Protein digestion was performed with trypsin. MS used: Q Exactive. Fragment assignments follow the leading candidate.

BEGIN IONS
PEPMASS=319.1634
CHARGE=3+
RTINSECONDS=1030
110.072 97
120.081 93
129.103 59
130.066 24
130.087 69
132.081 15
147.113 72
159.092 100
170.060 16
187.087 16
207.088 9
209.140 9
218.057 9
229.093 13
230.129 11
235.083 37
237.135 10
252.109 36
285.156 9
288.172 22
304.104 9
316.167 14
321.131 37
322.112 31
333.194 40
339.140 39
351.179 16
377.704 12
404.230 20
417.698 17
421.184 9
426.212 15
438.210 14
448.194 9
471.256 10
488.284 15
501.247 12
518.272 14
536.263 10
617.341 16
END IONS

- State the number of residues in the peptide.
  The peptide is 8 residues long.

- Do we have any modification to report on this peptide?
  No modification to report.

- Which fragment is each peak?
  immonium H = 110.072, y1-18 = 129.103, y1-17 = 130.087, y1 = 147.113, immonium W = 159.092, internal HV-28 = 209.140, internal HV = 237.135, internal NH = 252.109, internal VNA = 285.156, y2-17 = 316.167, b3-18 = 321.131, b3-17 = 322.112, y2 = 333.194, b3 = 339.140, internal NHV = 351.179, y6^2+ = 377.704, y3 = 404.230, b4-17 = 421.184, y7-17^2+ = 426.212, b4 = 438.210, y4-17 = 501.247, y4 = 518.272, y5 = 617.341

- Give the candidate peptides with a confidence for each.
  SNHVNAWK - 99%

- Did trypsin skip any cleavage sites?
  No.